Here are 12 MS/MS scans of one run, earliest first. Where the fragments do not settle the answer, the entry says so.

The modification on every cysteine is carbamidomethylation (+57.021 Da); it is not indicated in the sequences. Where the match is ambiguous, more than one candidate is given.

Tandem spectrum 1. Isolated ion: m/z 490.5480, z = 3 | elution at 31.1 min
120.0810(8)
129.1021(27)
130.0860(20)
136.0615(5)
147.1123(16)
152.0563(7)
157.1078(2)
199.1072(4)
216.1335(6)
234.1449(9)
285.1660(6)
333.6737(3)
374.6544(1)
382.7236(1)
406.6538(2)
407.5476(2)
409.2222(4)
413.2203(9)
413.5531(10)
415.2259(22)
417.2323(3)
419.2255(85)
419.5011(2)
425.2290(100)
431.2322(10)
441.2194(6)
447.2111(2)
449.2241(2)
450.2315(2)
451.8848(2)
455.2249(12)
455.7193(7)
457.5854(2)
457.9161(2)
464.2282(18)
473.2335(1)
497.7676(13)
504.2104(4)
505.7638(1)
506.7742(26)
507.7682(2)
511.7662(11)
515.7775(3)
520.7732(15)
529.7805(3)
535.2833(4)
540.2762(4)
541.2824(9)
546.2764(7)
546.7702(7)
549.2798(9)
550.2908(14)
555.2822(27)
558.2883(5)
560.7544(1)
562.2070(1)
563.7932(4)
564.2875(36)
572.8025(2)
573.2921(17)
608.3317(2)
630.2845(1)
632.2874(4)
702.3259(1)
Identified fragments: y1 at 147.1123, y2 at 234.1449, y6(2+) at 382.7236, b2 at 285.1660, b8(2+) at 562.2070, y1-H2O at 129.1021, y1-NH3 at 130.0860, y2-H2O at 216.1335, y7-H3PO4(2+) at 417.2323, b4-H3PO4 at 441.2194, immonium F at 120.0810
Shortlist: {"RQSS[+79.9663]S[+79.9663]RFNLSK": 0.45, "RQS[+79.9663]SS[+79.9663]RFNLSK": 0.40}
The peaks do not settle the modification site.

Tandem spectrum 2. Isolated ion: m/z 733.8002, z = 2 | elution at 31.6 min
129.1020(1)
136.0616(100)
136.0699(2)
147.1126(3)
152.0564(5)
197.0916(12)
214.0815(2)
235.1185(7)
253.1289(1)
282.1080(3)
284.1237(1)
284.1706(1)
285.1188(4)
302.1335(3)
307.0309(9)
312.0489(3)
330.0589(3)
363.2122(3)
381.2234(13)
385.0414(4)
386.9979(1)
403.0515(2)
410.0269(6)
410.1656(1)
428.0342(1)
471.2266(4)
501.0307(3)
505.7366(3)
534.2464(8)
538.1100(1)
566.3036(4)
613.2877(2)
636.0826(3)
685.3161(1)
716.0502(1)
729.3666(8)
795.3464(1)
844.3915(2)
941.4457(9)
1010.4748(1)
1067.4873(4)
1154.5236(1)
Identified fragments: y1 at 147.1126, y2 at 284.1706, y3 at 381.2234, y5 at 566.3036, y6 at 729.3666, y7 at 844.3915, y8 at 941.4457, y8(2+) at 471.2266, b3 at 302.1335, y1-H2O at 129.1020, y3-H2O at 363.2122, y9-H3PO4 at 1010.4748, y9-H3PO4(2+) at 505.7366, y10-H3PO4 at 1067.4873, y10-H3PO4(2+) at 534.2464, y11-H3PO4 at 1154.5236, y12-H3PO4(2+) at 613.2877, b2-H2O at 197.0916, b3-H2O at 284.1237
Shortlist: {"[+42.0106]-TASGS[+79.9663]PDYGQPHK": 0.99}
Elemental formula: C59H88N17O25P
Monoisotopic mass: 1465.5875 Da
Cleavages seen: 8 of 12
Protein match: Friend leukemia integration 1 transcription factor (FLI1, Q01543)
Organism: Homo sapiens

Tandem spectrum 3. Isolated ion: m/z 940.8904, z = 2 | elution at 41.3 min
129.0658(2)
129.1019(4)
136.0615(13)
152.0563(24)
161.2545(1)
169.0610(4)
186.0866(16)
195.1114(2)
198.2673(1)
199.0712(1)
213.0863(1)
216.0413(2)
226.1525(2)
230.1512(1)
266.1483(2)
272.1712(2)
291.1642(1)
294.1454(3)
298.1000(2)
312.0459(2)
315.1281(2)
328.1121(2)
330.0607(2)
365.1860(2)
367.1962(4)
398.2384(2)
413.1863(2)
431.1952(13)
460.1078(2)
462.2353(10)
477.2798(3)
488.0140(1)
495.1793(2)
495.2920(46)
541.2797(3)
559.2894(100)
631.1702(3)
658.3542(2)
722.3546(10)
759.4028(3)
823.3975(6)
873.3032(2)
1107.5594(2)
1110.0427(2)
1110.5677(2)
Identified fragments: y2 at 294.1454, y3 at 365.1860, y4 at 462.2353, y5 at 559.2894, y6 at 722.3546, y7 at 823.3975, y10 at 1107.5594, b2 at 186.0866, b3 at 315.1281, y1-H2O at 129.1019, y2-CH4SO at 230.1512, y4-CH4SO at 398.2384, y5-CH4SO at 495.2920, y6-CH4SO at 658.3542, y7-CH4SO at 759.4028, b2-NH3 at 169.0610, b3-NH3 at 298.1000, int PP at 195.1114, int PPA at 266.1483, int PPAM[+15.9949] at 413.1863, int S[+79.9663]EY at 460.1078
Shortlist: {"GQES[+79.9663]EYGNITYPPAM[+15.9949]K": 0.65, "GQESEY[+79.9663]GNITYPPAM[+15.9949]K": 0.30}
The peaks do not settle the modification site.
Protein match: Tyrosine-protein phosphatase non-receptor type 6 (PTPN6, P29350)
Organism: Homo sapiens

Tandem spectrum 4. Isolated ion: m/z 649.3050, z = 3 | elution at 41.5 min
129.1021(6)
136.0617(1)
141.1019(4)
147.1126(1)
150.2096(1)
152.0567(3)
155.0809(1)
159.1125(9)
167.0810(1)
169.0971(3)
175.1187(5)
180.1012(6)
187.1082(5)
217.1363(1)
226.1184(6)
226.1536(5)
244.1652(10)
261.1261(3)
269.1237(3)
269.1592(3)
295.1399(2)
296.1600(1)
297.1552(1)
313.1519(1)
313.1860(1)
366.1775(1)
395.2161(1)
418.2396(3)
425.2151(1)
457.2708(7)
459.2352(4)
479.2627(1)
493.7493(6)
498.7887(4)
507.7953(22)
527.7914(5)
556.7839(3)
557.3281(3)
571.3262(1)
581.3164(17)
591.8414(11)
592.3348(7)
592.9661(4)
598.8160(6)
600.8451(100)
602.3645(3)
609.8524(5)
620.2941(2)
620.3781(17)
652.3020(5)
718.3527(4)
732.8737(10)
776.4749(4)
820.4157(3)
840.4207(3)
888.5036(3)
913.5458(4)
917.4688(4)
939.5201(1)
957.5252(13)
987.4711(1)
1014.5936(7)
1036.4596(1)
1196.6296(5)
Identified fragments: y1 at 175.1187, y3 at 418.2396, y5 at 620.2941, y7 at 820.4157, y8 at 917.4688, y8(2+) at 459.2352, b2 at 169.0971, b3 at 226.1184, b4 at 297.1552, b8 at 652.3020, y9-H3PO4(2+) at 493.7493, y11-H3PO4 at 1196.6296, y11-H3PO4(2+) at 598.8160, y14-H3PO4(2+) at 732.8737, y17-H3PO4(2+) at 840.4207, b5-H2O at 366.1775, a2 at 141.1019, a4 at 269.1592
Shortlist: {"APGASPGNPLS[+79.9663]PSLSDKDR": 0.99}
Elemental formula: C78H129N24O32P
Monoisotopic mass: 1944.8942 Da
Cleavages seen: 9 of 18
Protein match: Retinoic acid-induced protein 1 (RAI1, Q7Z5J4)
Organism: Homo sapiens

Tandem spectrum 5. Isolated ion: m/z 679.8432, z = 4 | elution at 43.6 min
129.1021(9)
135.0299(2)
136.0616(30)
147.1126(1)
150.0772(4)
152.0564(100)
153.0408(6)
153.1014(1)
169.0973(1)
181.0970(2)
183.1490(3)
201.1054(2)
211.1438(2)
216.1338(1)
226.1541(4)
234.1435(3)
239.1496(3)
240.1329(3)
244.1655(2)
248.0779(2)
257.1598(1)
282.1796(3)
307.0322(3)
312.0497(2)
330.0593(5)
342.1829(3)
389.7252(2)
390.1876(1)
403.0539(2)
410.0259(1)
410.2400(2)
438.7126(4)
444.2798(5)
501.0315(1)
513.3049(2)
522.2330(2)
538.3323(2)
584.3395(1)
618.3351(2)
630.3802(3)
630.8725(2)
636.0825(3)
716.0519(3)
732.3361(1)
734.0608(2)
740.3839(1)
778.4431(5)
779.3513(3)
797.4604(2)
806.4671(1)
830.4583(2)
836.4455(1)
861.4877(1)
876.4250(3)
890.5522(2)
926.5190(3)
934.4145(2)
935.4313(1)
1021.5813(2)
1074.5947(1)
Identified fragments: y1 at 147.1126, y2 at 234.1435, y4 at 444.2798, y7(2+) at 390.1876, y8 at 876.4250, y8(2+) at 438.7126, b3 at 342.1829, b10 at 1021.5813, b16(2+) at 830.4583, y1-H2O at 129.1021, y2-H2O at 216.1338, y5-H3PO4 at 513.3049, y6-H3PO4 at 584.3395, y8-H3PO4 at 778.4431, y8-H3PO4(2+) at 389.7252, a2 at 201.1054
Shortlist: {"MPLAQKPALAPKPTSQT[+79.9663]PPAS[+79.9663]PLSK": 0.55, "MPLAQKPALAPKPTS[+79.9663]QTPPAS[+79.9663]PLSK": 0.25, "MPLAQKPALAPKPT[+79.9663]SQTPPAS[+79.9663]PLSK": 0.10}
The peaks do not settle the modification site.
Protein match: Capping protein-inhibiting regulator of actin dynamics (CRACD, Q6ZU35)
Organism: Homo sapiens

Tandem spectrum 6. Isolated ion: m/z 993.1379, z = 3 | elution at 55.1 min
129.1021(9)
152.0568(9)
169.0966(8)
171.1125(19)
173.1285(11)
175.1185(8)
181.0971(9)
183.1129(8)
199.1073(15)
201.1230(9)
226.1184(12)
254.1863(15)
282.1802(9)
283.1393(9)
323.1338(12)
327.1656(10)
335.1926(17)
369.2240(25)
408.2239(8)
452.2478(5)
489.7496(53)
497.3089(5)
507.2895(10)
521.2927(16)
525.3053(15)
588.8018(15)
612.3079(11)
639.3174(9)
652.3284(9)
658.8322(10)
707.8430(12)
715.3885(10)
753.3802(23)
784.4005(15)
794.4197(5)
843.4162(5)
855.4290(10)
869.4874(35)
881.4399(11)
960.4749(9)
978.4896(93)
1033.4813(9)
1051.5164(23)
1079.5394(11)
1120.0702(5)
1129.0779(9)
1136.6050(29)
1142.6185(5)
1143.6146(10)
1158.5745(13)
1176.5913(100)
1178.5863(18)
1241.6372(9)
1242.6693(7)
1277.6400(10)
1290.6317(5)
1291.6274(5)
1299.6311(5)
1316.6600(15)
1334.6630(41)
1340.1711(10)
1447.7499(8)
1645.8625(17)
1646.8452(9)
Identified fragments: y3 at 335.1926, y5 at 521.2927, y6 at 652.3284, y7 at 753.3802, y8 at 881.4399, y9 at 978.4896, y9(2+) at 489.7496, y10 at 1079.5394, y11 at 1176.5913, y11(2+) at 588.8018, y12 at 1277.6400, y12(2+) at 639.3174, y13 at 1334.6630, y14 at 1447.7499, b2 at 201.1230, y1-H2O at 129.1021, y11-H2O at 1158.5745, y13-H2O at 1316.6600, y13-H2O(2+) at 658.8322, y22-H3PO4(2+) at 1129.0779, y25-H3PO4(2+) at 1290.6317, b2-H2O at 183.1129, b3-H2O at 282.1802, b6-H3PO4 at 525.3053, b9-H3PO4 at 869.4874, a2 at 173.1285, parent-H3PO4(3+) at 960.4749, int LG at 171.1125, int PT-H2O at 181.0971, int PT at 199.1073, int PQ at 226.1184, int TPQ at 327.1656
Shortlist: {"LSVGS[+79.9663]VTSRPST[+79.9663]PTLGTPTPQTMSVSTK": 0.55, "LSVGS[+79.9663]VTSRPS[+79.9663]TPTLGTPTPQTMSVSTK": 0.20, "LS[+79.9663]VGSVTSRPST[+79.9663]PTLGTPTPQTMSVSTK": 0.05}
The peaks do not settle the modification site.
Protein match: Transcription initiation factor TFIID subunit 9 (TAF9, Q16594)
Organism: Homo sapiens

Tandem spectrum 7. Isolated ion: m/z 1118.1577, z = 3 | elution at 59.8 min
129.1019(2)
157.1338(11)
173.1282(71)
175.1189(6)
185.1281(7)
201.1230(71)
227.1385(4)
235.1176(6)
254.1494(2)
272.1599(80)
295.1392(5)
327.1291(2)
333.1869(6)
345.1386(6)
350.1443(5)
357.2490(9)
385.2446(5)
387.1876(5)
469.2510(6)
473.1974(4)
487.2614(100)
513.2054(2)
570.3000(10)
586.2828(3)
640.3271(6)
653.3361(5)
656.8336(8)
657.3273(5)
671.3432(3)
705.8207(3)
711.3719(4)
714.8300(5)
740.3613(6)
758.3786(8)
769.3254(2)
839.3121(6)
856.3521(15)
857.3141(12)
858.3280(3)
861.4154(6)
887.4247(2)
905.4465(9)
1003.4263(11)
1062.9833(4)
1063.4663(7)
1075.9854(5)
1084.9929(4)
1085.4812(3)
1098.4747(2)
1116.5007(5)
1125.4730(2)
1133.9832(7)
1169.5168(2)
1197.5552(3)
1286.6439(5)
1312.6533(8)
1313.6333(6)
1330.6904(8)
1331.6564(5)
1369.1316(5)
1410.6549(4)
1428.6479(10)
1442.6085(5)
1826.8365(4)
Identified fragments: y1 at 175.1189, y3 at 333.1869, y5 at 487.2614, y7 at 769.3254, y8 at 856.3521, y9 at 1003.4263, y10 at 1116.5007, y14 at 1428.6479, y14(2+) at 714.8300, b2 at 201.1230, b3 at 272.1599, b4 at 385.2446, y5-H2O at 469.2510, y6-H3PO4 at 570.3000, y7-H3PO4 at 671.3432, y8-H3PO4 at 758.3786, y9-H3PO4 at 905.4465, y14-H2O at 1410.6549, y14-H2O(2+) at 705.8207, b3-H2O at 254.1494, b7-H3PO4 at 640.3271, b8-H3PO4 at 711.3719, b17-H3PO4 at 1826.8365, a2 at 173.1282, a4 at 357.2490, int AI-CO at 157.1338, int AI at 185.1281, int PH at 235.1176, int PHD at 350.1443, int PHDY at 513.2054
Shortlist: {"TVAIS[+79.9663]DAAQLPHDYCTTPGGTLFSTT[+79.9663]PGGTR": 0.45, "TVAISDAAQLPHDYCTT[+79.9663]PGGTLFSTT[+79.9663]PGGTR": 0.30, "TVAISDAAQLPHDYCT[+79.9663]TPGGTLFSTT[+79.9663]PGGTR": 0.10}
The peaks do not settle the modification site.
Protein match: Eukaryotic translation initiation factor 4E-binding protein 2 (EIF4EBP2, Q13542)
Organism: Homo sapiens

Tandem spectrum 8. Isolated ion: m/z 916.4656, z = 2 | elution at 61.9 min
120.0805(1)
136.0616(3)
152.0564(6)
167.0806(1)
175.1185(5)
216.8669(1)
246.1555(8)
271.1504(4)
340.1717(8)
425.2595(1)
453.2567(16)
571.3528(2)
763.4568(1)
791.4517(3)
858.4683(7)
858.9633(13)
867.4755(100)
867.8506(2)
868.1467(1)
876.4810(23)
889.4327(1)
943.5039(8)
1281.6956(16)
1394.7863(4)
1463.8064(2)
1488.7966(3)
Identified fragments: y1 at 175.1185, y2 at 246.1555, y8 at 943.5039, y11 at 1281.6956, y12 at 1394.7863, b2 at 271.1504, b7 at 889.4327, y13-H3PO4 at 1463.8064, b3-H3PO4 at 340.1717, b4-H3PO4 at 453.2567, b7-H3PO4 at 791.4517, b13-H3PO4 at 1488.7966, parent-H3PO4(2+) at 867.4755
Shortlist: {"RNS[+79.9663]LPQIPMLNLEAR": 0.90}
Elemental formula: C75H131N24O25PS
Monoisotopic mass: 1830.9176 Da
Cleavages seen: 6 of 14
Protein match: Protein-tyrosine kinase 2-beta (PTK2B, Q14289)
Organism: Homo sapiens

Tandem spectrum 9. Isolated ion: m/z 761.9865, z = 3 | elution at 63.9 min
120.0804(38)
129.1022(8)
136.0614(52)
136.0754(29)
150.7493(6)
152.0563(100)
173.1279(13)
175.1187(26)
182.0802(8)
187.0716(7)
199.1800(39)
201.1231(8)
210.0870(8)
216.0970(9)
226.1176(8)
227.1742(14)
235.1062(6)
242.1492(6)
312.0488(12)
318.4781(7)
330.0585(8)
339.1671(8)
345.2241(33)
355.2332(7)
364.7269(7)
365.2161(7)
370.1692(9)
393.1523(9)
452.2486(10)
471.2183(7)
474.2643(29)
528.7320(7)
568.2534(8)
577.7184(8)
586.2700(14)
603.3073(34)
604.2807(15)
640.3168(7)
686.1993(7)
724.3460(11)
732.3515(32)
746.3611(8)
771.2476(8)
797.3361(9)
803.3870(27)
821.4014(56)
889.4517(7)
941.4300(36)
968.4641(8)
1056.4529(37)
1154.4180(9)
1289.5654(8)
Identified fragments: y1 at 175.1187, y3 at 345.2241, y4 at 474.2643, y5 at 603.3073, y6 at 732.3515, y7 at 803.3870, b2 at 227.1742, b3 at 355.2332, y10-H3PO4(2+) at 577.7184, a2 at 199.1800, immonium F at 120.0804
Shortlist: {"ILQSQDFSLDS[+79.9663]S[+79.9663]AEEEGLR": 0.80, "ILQSQDFS[+79.9663]LDSS[+79.9663]AEEEGLR": 0.05, "ILQSQDFS[+79.9663]LDS[+79.9663]SAEEEGLR": 0.05}
The peaks do not settle the modification site.
Protein match: EEIG family member 2 (EEIG2, Q5T8I3)
Organism: Homo sapiens

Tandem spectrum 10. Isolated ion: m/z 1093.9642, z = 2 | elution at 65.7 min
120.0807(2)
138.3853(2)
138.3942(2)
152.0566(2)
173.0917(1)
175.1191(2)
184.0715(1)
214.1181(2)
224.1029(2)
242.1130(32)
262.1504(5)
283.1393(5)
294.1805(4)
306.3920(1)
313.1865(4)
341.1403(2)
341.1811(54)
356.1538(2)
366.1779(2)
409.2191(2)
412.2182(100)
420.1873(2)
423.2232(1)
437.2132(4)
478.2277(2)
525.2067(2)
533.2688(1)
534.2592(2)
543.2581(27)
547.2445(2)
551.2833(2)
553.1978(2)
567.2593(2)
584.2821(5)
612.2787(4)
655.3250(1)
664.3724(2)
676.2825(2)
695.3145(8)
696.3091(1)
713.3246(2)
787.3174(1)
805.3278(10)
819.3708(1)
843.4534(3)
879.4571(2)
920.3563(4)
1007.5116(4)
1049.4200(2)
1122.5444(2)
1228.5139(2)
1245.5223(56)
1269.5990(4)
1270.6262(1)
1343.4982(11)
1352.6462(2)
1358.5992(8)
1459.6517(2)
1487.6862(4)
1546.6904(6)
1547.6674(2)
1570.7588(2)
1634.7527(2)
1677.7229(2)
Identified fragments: y1 at 175.1191, y2 at 262.1504, y4 at 478.2277, y11 at 1343.4982, b2 at 242.1130, b3 at 341.1811, b4 at 412.2182, b5 at 543.2581, y5-H3PO4 at 547.2445, y6-H3PO4 at 676.2825, y7-H3PO4 at 805.3278, y8-H3PO4 at 920.3563, y9-H3PO4(2+) at 525.2067, y11-H3PO4 at 1245.5223, y12-H3PO4 at 1358.5992, y13-H3PO4 at 1459.6517, y14-H3PO4 at 1546.6904, y15-H3PO4 at 1677.7229, b2-H2O at 224.1029, b6-H2O at 612.2787, b7-H2O at 713.3246, a2 at 214.1181, a3 at 313.1865
Shortlist: {"[+42.0106]-AQVAMSTLPVEDEES[+79.9663]SESR": 0.90, "[+42.0106]-AQVAMSTLPVEDEESS[+79.9663]ESR": 0.10}
The peaks do not settle the modification site.
Elemental formula: C85H140N23O40PS
Monoisotopic mass: 2185.9086 Da
Cleavages seen: 8 of 18
Protein match: General transcription factor II-I (GTF2I, P78347)
Organism: Homo sapiens

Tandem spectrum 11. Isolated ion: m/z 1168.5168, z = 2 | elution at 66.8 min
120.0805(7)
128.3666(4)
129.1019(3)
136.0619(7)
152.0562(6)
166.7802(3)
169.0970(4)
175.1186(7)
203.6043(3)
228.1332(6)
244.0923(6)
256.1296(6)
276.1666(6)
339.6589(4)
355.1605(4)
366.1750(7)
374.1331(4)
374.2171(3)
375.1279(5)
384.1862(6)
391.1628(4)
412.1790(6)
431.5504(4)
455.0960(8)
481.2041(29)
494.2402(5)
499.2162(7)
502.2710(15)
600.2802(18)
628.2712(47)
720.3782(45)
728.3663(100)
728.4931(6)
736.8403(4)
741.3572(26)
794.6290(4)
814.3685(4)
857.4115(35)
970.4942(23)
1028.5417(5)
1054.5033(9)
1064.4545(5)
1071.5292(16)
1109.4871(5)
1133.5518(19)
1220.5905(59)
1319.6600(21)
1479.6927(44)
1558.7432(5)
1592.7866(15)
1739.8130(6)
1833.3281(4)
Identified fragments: y1 at 175.1186, y3 at 374.2171, y4 at 502.2710, y6 at 728.3663, y7 at 857.4115, y8 at 970.4942, y9 at 1133.5518, y10 at 1220.5905, y11 at 1319.6600, y12 at 1479.6927, y13 at 1592.7866, y14 at 1739.8130, b3-H3PO4 at 256.1296, b4-H3PO4 at 384.1862, b5-H3PO4 at 499.2162, int VQ at 228.1332, int QD at 244.0923, int PEQ at 355.1605, int QDF at 391.1628, immonium F at 120.0805
Shortlist: {"S[+79.9663]SVQDFICVSYLEPEQQAR": 0.75, "SS[+79.9663]VQDFICVSYLEPEQQAR": 0.20}
The peaks do not settle the modification site.
Protein match: Ras and Rab interactor 3 (RIN3, Q8TB24)
Organism: Homo sapiens

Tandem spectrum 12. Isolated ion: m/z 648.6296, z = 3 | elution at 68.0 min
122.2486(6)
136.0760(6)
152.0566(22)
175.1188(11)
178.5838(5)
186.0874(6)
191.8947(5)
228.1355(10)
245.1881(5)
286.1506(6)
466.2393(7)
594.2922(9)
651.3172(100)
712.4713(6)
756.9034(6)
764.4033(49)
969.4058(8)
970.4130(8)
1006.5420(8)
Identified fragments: y1 at 175.1188, y3 at 466.2393, y4 at 594.2922, y5 at 651.3172, y6 at 764.4033, y8 at 1006.5420, y2-NH3 at 286.1506, b9-H3PO4 at 969.4058, int GQ at 186.0874, immonium Y at 136.0760, b9-H3PO4 isotope at 970.4130
Shortlist: {"S[+79.9663]PENSTLEEILGQYQR": 0.65, "SPENS[+79.9663]TLEEILGQYQR": 0.15, "SPENST[+79.9663]LEEILGQYQR": 0.10}
The peaks do not settle the modification site.
Protein match: Serologically defined colon cancer antigen 8 (SDCCAG8, Q86SQ7)
Organism: Homo sapiens

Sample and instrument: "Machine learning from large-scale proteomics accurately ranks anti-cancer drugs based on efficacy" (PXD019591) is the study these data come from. Organism: Homo sapiens. The proteins were cleaved with trypsin. Fragment spectra were generated by HCD and measured on Q Exactive Plus.